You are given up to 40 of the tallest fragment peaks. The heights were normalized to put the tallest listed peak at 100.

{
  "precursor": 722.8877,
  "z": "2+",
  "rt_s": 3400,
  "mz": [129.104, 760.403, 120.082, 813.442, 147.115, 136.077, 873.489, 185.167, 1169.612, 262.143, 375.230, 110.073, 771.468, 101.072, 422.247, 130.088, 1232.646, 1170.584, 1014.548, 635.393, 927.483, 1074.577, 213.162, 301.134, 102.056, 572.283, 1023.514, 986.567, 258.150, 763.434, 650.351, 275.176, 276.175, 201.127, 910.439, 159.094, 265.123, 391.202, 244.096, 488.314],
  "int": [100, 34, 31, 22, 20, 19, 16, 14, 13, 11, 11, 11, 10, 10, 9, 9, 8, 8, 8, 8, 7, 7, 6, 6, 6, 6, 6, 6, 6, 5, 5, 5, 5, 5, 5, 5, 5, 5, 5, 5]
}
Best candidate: FKDQIYDIFQK
Estimated confidence: 99%
Modified residues: none
Share of listed intensity explained: 53%
Cleavages seen: 7 of 10
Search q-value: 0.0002
Protein: Eukaryotic initiation factor 4A-I (EIF4A1, P60842)
Peptide ends: one end was not made by the enzyme
Order not fixed by the main ion series: F1-K2, Q4-Y6
Matched peaks: 101.072 Imm-Q; 120.082 Imm-F; 129.104 y1-H2O; 130.088 y1-NH3; 136.077 Imm-Y; 147.115 y1; 258.150 y2-NH3; 275.176 y2; 276.175 b2; 391.202 b3; 422.247 y3; 650.351 y5; 910.439 b7; 1023.514 b8; 1169.612 y9; 1170.584 b9

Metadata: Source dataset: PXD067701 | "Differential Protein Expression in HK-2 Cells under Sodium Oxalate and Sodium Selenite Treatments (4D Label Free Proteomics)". Sample from Homo sapiens. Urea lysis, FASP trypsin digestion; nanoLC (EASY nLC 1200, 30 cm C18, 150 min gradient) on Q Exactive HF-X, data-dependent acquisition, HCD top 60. Sample details: strain: HK-2; material: cells. The digesting enzyme was trypsin. Peptide fragmentation: HCD.